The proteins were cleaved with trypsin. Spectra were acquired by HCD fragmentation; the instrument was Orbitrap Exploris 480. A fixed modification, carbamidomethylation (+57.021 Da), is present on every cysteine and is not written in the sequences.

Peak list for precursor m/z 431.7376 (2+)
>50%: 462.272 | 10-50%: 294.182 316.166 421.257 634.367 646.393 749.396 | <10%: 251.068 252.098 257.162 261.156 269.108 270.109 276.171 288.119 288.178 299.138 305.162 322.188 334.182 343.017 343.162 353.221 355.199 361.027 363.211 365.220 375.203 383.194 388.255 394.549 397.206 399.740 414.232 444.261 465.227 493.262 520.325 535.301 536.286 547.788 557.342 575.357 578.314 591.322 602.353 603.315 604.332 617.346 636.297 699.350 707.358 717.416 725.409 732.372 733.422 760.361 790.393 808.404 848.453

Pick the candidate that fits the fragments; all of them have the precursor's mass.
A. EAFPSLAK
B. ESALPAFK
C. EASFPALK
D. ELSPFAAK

B - ESALPAFK. b and y ions that find a matching peak: 1 for A, 8 for B, 4 for C and 1 for D.

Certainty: 0.99
Peak labels: b3-H2O at 270.109, y2-H2O at 276.171, b3 at 288.119, y5 2+ at 288.178, y2 at 294.182, internal-PAF at 316.166, internal-ALPA at 353.221, y3 at 365.220, b4-H2O at 383.194, y4-H2O at 444.261, y4 at 462.272, y5 at 575.357, y6 at 646.393, y7 at 733.422
Apparently also in the isolation window: LDNVVFR/2 at m/z 431.74, with y2 at 322.188, b3 at 343.162, y3 at 421.257, y4 at 520.325, y5 at 634.367, y6 at 749.396